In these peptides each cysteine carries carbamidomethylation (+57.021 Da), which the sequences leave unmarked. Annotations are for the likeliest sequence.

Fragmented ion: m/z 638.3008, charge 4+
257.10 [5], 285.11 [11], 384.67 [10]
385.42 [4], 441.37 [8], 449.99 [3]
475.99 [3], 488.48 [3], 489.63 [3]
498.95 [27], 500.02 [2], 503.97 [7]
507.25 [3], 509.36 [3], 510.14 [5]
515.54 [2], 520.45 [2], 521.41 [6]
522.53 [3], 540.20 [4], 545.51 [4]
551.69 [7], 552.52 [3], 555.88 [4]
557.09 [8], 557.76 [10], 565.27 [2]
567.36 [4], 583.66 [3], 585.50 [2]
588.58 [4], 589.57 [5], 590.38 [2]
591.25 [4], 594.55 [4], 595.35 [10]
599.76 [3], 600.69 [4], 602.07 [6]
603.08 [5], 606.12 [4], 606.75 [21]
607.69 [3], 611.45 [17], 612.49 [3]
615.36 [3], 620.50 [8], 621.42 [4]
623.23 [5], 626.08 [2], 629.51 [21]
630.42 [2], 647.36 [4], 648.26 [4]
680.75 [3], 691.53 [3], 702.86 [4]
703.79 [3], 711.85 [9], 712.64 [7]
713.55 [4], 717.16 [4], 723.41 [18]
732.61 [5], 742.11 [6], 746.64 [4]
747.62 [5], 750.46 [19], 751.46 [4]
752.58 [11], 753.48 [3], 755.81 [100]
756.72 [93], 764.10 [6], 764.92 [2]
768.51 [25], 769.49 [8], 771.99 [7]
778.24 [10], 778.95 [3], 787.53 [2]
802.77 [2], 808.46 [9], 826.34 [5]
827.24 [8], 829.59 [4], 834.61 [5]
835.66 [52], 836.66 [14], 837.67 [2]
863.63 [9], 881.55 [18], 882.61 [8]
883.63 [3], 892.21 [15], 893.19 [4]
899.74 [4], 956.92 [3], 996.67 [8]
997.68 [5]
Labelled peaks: y4 = 488.48; y6 +YT = 752.58; y8 +PF = 996.67; y8++ = 498.95; y11++ +ECH = 711.85; y12++ +S = 755.81; y13++ +C = 835.66; y14++ +I = 892.21; y14+++ = 595.35; y17+++ +RVE = 723.41; b2 +(+26.02)-EE = 285.11; b6 = 768.51; b7 +I = 881.55; b7++ = 441.37; b10++ +CSE = 629.51; b12++ +CH = 778.24; b7-H2O = 863.63; b10-H2O++ = 620.50; a5 = 611.45; b6-H2O or y18-H2O+++ = 750.46; y6 iso1 = 753.48; b6 iso1 = 769.49; y8 iso1 = 997.68
Likeliest peptide: (+26.02)-EEVRVEICSECHPFYTGRQK
Assignment confidence: likely
Alternatives: none found

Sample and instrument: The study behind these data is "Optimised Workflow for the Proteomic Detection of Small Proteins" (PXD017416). The sample comes from Bacillus subtilis subsp. subtilis str. 168. Sample details: strain: 168 trp+; material: cells (intracellular proteins); extract: Lys-C digest; method: LTQ Orbitrap Elite, CID. Peptides were fragmented with CID. Low-resolution MS/MS; allow 0.5 m/z on fragment masses.